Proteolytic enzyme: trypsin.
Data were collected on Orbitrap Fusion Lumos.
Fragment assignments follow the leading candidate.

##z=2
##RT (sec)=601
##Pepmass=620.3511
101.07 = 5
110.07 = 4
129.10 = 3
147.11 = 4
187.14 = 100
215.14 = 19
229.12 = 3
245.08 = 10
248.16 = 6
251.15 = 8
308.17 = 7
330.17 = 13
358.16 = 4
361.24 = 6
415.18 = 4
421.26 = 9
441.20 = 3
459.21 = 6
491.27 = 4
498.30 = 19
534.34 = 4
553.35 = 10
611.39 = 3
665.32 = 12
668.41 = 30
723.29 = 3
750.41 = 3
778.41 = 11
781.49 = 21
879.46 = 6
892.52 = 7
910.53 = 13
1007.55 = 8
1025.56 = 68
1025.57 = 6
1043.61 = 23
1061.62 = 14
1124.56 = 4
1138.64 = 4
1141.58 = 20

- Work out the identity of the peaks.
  [(187.14, "a2"), (1025.56, "y9"), (668.41, "y6"), (781.49, "y7"), (215.14, "b2"), (498.30, "y4"), (910.53, "y8"), (330.17, "b3"), (245.08, "internal DE"), (421.26, "internal LGIH"), (1007.55, "y9-H2O"), (251.15, "internal IH"), (892.52, "y8-H2O"), (308.17, "internal GIH"), (248.16, "y2"), (361.24, "y3"), (879.46, "b8"), (459.21, "b4"), (358.16, "internal LDE"), (415.18, "internal DELG"), (110.07, "H immonium"), (1138.64, "y10"), (147.11, "y1"), (441.20, "b4-H2O"), (229.12, "internal LD"), (129.10, "y1-H2O")]

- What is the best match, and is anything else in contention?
  TLDELGIHLTK
Probability: 99%

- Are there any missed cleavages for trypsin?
  None present.

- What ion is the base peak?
  m/z 187.14, ion a2, the first 2 residues (TL), charge 1+, minus CO.

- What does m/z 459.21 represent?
  The signal at m/z 459.21 corresponds to b4, namely the first 4 residues (TLDE), charge 1+.

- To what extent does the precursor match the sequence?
  m/z (calc) = 620.3508; error = +0.5 ppm.